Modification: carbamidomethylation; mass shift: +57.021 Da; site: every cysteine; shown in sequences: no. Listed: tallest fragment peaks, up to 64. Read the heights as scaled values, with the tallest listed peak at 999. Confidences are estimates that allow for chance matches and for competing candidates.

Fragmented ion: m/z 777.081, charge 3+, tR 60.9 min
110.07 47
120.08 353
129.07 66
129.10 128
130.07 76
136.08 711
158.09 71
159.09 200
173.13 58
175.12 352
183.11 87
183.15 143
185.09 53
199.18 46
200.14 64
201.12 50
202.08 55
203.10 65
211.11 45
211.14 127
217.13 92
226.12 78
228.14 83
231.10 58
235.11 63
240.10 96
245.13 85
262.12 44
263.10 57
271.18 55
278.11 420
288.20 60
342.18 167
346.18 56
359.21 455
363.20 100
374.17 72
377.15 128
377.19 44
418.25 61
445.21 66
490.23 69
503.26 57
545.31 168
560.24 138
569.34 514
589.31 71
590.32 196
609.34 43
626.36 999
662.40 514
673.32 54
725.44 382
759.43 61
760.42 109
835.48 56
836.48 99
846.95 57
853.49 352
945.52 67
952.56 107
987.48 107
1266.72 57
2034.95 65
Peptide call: GGYLPFEADISNLVQVGPLPSR - 90%
Modified residues: none
Theoretical neutral mass: 2328.2114 Da
Backbone bonds with an ion: 9 of 21
Stretches of unproven order: G1-Y3, L4-I10, S11-L13, P18-L19, P20-S21
Peak identities:
* 120.08 = immonium F
* 136.08 = immonium Y
* 158.09 = y1-NH3
* 173.13 = int IS-CO
* 175.12 = y1
* 183.11 = int IS-H2O
* 183.15 = int LP-CO
* 185.09 = int PS
* 201.12 = int IS
* 202.08 = int SN
* 211.14 = int LP
* 228.14 = y4-NH3++
* 245.13 = y2-NH3
* 278.11 = b3
* 342.18 = y3-NH3
* 359.21 = y3
* 374.17 = int PFE
* 418.25 = y8-H2O++
* 445.21 = int PFEA
* 560.24 = int PFEAD
* 569.34 = y5
* 609.34 = y6-NH3
* 626.36 = y6
* 673.32 = int PFEADI
* 725.44 = y7
* 835.48 = y8-H2O
* 853.49 = y8
* 952.56 = y9
* 1266.72 = y12

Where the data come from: The sample material stems from Homo sapiens. MS2 fragmentation method: HCD.